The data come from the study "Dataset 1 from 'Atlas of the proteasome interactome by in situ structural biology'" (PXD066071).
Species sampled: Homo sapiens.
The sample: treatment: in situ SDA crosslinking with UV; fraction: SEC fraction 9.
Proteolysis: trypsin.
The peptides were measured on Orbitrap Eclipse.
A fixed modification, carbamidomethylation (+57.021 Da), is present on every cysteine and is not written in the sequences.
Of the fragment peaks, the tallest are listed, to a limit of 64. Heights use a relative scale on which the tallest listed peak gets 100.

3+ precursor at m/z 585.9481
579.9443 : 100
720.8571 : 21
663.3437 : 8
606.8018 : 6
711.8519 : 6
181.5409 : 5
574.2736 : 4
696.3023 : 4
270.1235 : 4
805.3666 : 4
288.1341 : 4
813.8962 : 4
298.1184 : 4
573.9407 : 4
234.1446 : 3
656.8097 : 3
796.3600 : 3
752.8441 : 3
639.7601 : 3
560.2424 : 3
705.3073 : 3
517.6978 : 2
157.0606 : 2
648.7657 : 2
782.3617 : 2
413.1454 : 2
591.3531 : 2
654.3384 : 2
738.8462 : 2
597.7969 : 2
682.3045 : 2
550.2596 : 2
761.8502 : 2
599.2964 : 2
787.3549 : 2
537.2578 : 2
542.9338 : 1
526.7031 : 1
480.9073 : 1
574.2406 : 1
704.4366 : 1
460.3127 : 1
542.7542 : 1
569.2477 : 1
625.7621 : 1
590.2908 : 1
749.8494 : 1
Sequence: EWDLLNENIMLLSK + a calcium ion in place of two protons (+37.947 Da) (site open) - 90%
Observed mass: 1754.822 Da
Ions assigned:
579.9443 : 100 <parent-H2O+++>
720.8571 : 21 <y12++>
663.3437 : 8 <y11++>
606.8018 : 6 <y10++>
711.8519 : 6 <y12-H2O++>
181.5409 : 5 <none>
574.2736 : 4 <none>
696.3023 : 4 <none>
270.1235 : 4 <none>
805.3666 : 4 <none>
288.1341 : 4 <a2>
813.8962 : 4 <y13++>
298.1184 : 4 <b2-H2O>
573.9407 : 4 <none>
234.1446 : 3 <y2>
656.8097 : 3 <none>
796.3600 : 3 <none>
752.8441 : 3 <none>
639.7601 : 3 <none>
560.2424 : 3 <none>
705.3073 : 3 <none>
517.6978 : 2 <none>
157.0606 : 2 <none>
648.7657 : 2 <none>
782.3617 : 2 <none>
413.1454 : 2 <b3-H2O>
591.3531 : 2 <y5>
654.3384 : 2 <y11-H2O++>
738.8462 : 2 <none>
597.7969 : 2 <y10-H2O++>
682.3045 : 2 <none>
550.2596 : 2 <y9++>
761.8502 : 2 <none>
599.2964 : 2 <none>
787.3549 : 2 <none>
537.2578 : 2 <none>
542.9338 : 1 <y13+++>
526.7031 : 1 <none>
480.9073 : 1 <y12+++>
574.2406 : 1 <none>
704.4366 : 1 <y6>
460.3127 : 1 <y4>
542.7542 : 1 <none>
569.2477 : 1 <none>
625.7621 : 1 <none>
590.2908 : 1 <none>
749.8494 : 1 <none>